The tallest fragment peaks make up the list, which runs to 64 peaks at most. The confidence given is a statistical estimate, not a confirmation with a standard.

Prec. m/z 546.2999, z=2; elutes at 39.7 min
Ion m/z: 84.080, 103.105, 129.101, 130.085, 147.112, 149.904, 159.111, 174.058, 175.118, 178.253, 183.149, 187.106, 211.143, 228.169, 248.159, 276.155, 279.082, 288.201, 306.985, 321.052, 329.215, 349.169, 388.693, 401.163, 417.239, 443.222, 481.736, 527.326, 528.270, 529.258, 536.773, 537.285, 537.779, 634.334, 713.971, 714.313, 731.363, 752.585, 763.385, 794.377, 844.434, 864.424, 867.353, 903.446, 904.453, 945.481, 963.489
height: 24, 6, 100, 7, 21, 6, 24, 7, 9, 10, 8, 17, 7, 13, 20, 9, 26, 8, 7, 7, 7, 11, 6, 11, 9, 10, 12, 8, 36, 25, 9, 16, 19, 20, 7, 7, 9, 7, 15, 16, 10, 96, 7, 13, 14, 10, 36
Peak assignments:
- 84.08: imm. K-NH3
- 129.10: y1-H2O
- 130.09: y1-NH3
- 147.11: y1
- 211.14: b2-NH3
- 228.17: b2
- 248.16: y2
- 329.22: b3
- 528.27: b5-NH3
- 537.29: parent-H2O++
- 537.78: parent-NH3++
- 634.33: y6
- 763.39: y7
- 844.43: b8
- 864.42: y8
- 945.48: b9
- 963.49: y9
First choice: KVTESGEITK, almost certain, 99%
Explained intensity: 58%
Bond coverage: 6 of 9
Measured neutral mass: 1090.585 Da

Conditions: Conditions of this sample: organism: Saccharomyces cerevisiae. Cleavage enzyme: trypsin. Acquired with HCD fragmentation.